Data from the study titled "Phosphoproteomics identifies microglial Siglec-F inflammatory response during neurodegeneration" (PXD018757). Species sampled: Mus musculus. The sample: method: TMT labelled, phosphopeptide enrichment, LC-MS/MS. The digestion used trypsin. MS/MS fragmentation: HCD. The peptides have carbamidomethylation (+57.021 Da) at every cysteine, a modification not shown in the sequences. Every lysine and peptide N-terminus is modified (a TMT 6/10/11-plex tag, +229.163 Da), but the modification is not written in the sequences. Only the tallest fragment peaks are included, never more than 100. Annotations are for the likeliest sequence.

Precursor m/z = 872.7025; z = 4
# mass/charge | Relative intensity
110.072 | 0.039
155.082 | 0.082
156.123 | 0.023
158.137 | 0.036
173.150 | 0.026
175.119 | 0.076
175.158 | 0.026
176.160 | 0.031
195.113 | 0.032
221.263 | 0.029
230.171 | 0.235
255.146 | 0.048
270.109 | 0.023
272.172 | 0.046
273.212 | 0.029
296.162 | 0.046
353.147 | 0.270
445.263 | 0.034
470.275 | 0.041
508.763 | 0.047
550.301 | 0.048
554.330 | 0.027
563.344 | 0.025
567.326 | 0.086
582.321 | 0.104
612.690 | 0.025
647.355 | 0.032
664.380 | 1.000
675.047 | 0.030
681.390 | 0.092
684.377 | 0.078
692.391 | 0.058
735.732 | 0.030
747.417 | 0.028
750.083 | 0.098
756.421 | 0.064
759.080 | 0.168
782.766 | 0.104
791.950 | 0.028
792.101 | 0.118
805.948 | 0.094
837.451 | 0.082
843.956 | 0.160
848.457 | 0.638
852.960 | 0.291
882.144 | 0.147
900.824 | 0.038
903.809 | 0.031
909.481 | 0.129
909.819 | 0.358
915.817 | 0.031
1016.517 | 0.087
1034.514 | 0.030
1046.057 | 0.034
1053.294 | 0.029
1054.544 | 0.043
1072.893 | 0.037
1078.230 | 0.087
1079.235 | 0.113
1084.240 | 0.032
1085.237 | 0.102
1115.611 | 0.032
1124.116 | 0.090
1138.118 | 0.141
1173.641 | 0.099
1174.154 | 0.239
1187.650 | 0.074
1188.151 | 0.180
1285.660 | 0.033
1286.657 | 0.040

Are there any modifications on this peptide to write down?
Yes, this peptide has phosphorylation on T23.

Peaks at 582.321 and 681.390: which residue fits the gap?
Delta = 99.069; match: valine (V) (residue mass 99.068).

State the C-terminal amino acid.
Arginine, R.

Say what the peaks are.
y1 +R (175.119); y2 +P (272.172); y4 +PT (470.275); y5 +P (567.326); y6 +P (664.380); b2 +TN (445.263); b3 +H (582.321); b4 +V (681.390); b6(2+) +SK (563.344); b8(2+) +EE (692.391); b10(2+) +AG (756.421); b11(2+) +V (805.948); b18(2+) (1138.118); b18(3+) (759.080); b19(2+) +V (1187.650); b19(3+) (792.101); y2-NH3 (255.146); y5-NH3 (550.301); y6-NH3 (647.355); y7-H3PO4 (747.417); y10-H3PO4 (1016.517); y10-H3PO4(2+) (508.763); a3 (554.330); PGD internal (270.109); PPT internal (296.162); Imm-H (110.072); intact tag (230.171); b19(2+)+i (1188.151)

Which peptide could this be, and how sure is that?
TNHVSKEEAGVPRGEGPAVPGDT[Phospho]PPPTPR
Probability: 99%

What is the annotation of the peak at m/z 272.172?
Peak at m/z 272.172, assigned y2: the last 2 residues (PR), charge 1+.

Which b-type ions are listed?
b2, b3, b4, b6, b8, b10, b11, b18 and b19.

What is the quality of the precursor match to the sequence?
The mass error is +4.2 ppm, as the calculated m/z is 872.6988.